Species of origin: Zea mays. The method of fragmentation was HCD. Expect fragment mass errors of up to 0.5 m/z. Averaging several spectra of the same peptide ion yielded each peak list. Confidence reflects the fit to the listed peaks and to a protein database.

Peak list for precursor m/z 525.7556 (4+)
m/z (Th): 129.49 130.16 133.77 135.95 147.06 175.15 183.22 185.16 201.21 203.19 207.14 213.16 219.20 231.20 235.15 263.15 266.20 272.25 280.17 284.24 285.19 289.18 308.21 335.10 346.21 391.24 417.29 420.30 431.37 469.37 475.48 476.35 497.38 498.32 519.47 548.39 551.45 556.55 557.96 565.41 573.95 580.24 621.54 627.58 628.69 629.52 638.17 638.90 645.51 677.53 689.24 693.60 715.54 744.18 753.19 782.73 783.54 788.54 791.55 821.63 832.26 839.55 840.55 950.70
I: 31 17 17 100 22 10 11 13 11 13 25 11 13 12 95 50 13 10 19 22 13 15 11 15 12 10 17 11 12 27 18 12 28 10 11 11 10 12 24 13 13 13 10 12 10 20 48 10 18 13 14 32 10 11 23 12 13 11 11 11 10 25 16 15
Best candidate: YVAYVTEC[Carbamidomethyl]FQGHTLFHK (99%)
Monoisotopic mass: 2098.9935 Da
Intensity explained: 47%
Residues the ladder does not order: Y1-V2, A3-Y4, T6-E7, F9-Q10, G11-H12, T13-L14
Assigned peaks: 130.16 is y1-NH3, 135.95 is immonium Y, 147.06 is y1, 235.15 is a2, 263.15 is b2, 266.20 is y2-H2O, 284.24 is y2, 431.37 is y3, 497.38 is b4, 498.32 is b4 13C, 557.96 is y9++, 638.17 is y10++, 645.51 is y5, 693.60 is y11-H2O++, 753.19 is y12++, 839.55 is y7, 840.55 is y7 13C